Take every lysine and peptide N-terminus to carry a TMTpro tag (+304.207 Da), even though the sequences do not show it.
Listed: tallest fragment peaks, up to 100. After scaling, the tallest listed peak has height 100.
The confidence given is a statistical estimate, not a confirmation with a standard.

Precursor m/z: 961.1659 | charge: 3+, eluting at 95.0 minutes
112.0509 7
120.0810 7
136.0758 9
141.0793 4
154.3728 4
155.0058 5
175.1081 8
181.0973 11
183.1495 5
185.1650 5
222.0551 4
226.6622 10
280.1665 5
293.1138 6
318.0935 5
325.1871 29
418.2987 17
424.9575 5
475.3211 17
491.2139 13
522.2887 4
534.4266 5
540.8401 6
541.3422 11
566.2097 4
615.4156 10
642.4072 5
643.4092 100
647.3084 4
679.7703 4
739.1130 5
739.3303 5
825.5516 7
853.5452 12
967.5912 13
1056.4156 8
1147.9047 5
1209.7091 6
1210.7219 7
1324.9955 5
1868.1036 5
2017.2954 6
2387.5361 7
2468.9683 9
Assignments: {"120.0810": "imm(F)", "136.0758": "imm(Y)", "175.1081": "y2", "293.1138": "internal YE", "318.0935": "internal SDD", "325.1871": "internal PLN", "418.2987": "b1", "475.3211": "b2", "491.2139": "internal PTYE", "615.4156": "a4", "643.4092": "b4", "739.3303": "internal PTYEFT", "825.5516": "a6", "853.5452": "b6", "967.5912": "b7", "1209.7091": "b9", "1210.7219": "b9+i"}
Best match: LGPAPLNLEVPTYEFTSDDMVIVG
Assignment confidence: 0.90
Mods: only the fixed ones; Theoretical neutral mass: 2880.4792 Da; Share of listed intensity explained: 63%; From protein: Cytochrome b-c1 complex subunit Rieske, mitochondrial (UQCRFS1, P47985); Protein's organism: Homo sapiens; Observed mass: 2880.476 Da

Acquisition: Organism(s): Homo sapiens. Recorded for this sample: strain: LNCaP; material: nuclear lysate. Protein cleavage by trypsin. The instrument was Orbitrap Exploris 480, and the fragmentation method was HCD.